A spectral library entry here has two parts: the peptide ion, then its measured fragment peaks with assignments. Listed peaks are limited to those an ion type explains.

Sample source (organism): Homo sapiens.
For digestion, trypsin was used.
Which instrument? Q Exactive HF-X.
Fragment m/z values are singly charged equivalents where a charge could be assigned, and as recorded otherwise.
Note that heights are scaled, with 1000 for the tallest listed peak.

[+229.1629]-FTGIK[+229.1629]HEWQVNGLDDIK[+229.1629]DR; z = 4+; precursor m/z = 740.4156
110.072 [384] [imm(H)]
112.087 [127] [imm(R-NH3)]
120.081 [991] [imm(F)]
159.092 [76] [imm(W)]
175.120 [622] [y1]
230.171 [840] [whole tag]
377.240 [94] [b1]
760.490 [418] [y4]
875.518 [382] [y5]
1005.653 [182] [b5]
1114.718 [102] [a6]
1142.713 [193] [b6]
1243.760 [95] [a7]
1271.756 [398] [b7]
1274.696 [88] [y9]
1373.764 [72] [y10]
1429.846 [71] [a8]
1457.836 [174] [b8]
1585.894 [291] [b9]
1687.902 [96] [y12]
2958.658 [1000] [precursor]
Confidence: firm, 99%

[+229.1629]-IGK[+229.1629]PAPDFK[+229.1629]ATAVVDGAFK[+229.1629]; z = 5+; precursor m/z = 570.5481
120.081 [561] [imm(F)]
230.171 [431] [whole tag]
376.277 [908] [y1]
523.346 [671] [y2]
757.535 [247] [b3]
766.432 [137] [y5]
897.631 [91] [a5]
925.626 [434] [b5]
1137.706 [475] [b7]
1642.033 [428] [b9]
1685.075 [79] [a10]
1713.072 [298] [b10]
1786.125 [90] [a11]
1796.109 [261] [b11-H2O]
1814.119 [493] [b11]
1857.161 [341] [a12]
1867.144 [115] [b12-H2O]
1885.156 [1000] [b12]
1956.230 [193] [a13]
1984.225 [438] [b13]
2198.321 [230] [b15]
2255.342 [91] [b16]
Confidence: firm, 99%

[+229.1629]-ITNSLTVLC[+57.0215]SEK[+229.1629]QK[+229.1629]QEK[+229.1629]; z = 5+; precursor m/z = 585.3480
173.129 [203] [int SL-CO]
201.124 [95] [int SL]
230.171 [417] [whole tag]
315.260 [56] [a1]
343.255 [172] [b1]
376.276 [161] [y1]
444.303 [127] [b2]
617.384 [160] [a4]
627.368 [268] [b4-H2O]
633.379 [53] [y3]
645.378 [662] [b4]
758.463 [105] [b5]
841.500 [188] [b6-H2O]
859.511 [146] [b6]
990.636 [64] [y4]
1475.954 [113] [y6]
1604.998 [74] [y7]
1692.030 [277] [y8]
1852.059 [774] [y9]
1965.144 [1000] [y10]
2064.213 [427] [y11]
2147.247 [52] [y12-H2O]
2165.262 [852] [y12]
Confidence: firm, 99%

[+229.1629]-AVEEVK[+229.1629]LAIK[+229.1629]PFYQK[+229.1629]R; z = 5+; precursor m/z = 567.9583
136.076 [193] [imm(Y)]
175.119 [382] [y1]
230.171 [1000] [whole tag]
529.323 [155] [b3]
658.364 [329] [b4]
1067.624 [410] [y6]
1114.690 [356] [b6]
1298.813 [160] [b8]
1609.006 [342] [y9]
1722.088 [307] [y10]
1769.156 [388] [b10]
2178.419 [234] [y12]
2307.457 [235] [y13]
2436.502 [297] [y14]
2535.569 [320] [y15]
2661.645 [195] [b15]
Confidence: firm, 99%